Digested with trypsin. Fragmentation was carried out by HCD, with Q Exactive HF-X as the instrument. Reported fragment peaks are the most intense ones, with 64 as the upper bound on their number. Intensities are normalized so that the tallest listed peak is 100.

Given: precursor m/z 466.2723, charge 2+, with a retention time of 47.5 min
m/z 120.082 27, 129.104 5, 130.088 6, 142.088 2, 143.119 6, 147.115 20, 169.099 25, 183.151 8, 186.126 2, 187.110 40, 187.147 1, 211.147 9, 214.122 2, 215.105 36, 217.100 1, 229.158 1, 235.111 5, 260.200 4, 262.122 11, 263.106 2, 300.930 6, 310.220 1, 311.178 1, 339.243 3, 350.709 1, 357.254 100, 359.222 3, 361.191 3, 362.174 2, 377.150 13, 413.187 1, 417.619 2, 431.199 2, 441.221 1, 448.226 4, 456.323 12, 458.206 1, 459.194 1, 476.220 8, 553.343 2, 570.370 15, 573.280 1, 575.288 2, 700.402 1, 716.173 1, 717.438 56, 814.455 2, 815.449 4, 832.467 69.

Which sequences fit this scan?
{"VDFNVPIK": 0.99}

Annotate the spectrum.
* 147.115 = y1
* 260.200 = y2
* 357.254 = y3
* 456.323 = y4
* 570.370 = y5
* 717.438 = y6
* 359.222 = y6^2+
* 832.467 = y7
* 215.105 = b2
* 362.174 = b3
* 476.220 = b4
* 575.288 = b5
* 129.104 = y1-H2O
* 130.088 = y1-NH3
* 339.243 = y3-H2O
* 553.343 = y5-NH3
* 350.709 = y6-NH3^2+
* 814.455 = y7-H2O
* 458.206 = b4-H2O
* 459.194 = b4-NH3
* 187.110 = a2
* 448.226 = a4
* 183.151 = internal PI-CO
* 186.126 = internal NV-CO
* 211.147 = internal PI
* 214.122 = internal NV
* 235.111 = internal DF-CO
* 262.122 = internal FN
* 263.106 = internal DF
* 361.191 = internal FNV
* 377.150 = internal DFN
* 120.082 = imm. F

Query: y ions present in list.
y1, y2, y3, y4, y5, y6 and y7.

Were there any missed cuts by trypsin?
Missed sites: 0.

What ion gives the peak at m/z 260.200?
m/z 260.200, ion y2, the last 2 residues (IK), charge 1+.

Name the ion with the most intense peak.
The signal at m/z 357.254 is annotated y3: the last 3 residues (PIK), charge 1+.